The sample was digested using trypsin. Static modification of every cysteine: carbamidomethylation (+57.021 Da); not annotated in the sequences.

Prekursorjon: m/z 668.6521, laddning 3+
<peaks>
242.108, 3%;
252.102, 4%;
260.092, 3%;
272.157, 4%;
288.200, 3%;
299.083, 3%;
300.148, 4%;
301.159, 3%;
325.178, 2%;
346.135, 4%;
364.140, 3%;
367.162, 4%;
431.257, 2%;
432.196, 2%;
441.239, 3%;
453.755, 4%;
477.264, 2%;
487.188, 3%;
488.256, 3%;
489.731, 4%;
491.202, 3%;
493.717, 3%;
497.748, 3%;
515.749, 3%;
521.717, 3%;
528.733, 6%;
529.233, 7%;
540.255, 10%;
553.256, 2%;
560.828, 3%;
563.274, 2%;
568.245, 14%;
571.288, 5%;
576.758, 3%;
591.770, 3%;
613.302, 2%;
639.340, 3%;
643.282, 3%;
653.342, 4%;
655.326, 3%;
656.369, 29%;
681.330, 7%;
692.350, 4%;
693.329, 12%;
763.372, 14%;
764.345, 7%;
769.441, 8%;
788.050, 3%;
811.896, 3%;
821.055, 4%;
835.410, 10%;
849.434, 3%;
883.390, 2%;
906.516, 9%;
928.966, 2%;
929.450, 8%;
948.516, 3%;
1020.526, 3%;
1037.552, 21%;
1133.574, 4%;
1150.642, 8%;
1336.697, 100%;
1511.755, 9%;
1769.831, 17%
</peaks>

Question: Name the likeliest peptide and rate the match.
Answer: FSEEAIGHN(+0.98)ALAAGFQGQR
Confidence: 0.85

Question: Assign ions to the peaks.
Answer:
346.135  b3-H2O
488.256  y4
493.717  b9++
529.233  b10++
576.758  b11-H2O++
692.350  y6
763.372  y7
811.896  y16-H2O++
928.966  y18++
1133.574  y11
1511.755  y15
1769.831  y17

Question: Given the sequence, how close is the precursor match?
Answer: Calculation gives m/z 668.6572, hence an error of -7.6 ppm.

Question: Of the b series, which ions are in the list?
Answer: b9 and b10.

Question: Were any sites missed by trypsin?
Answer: It has none.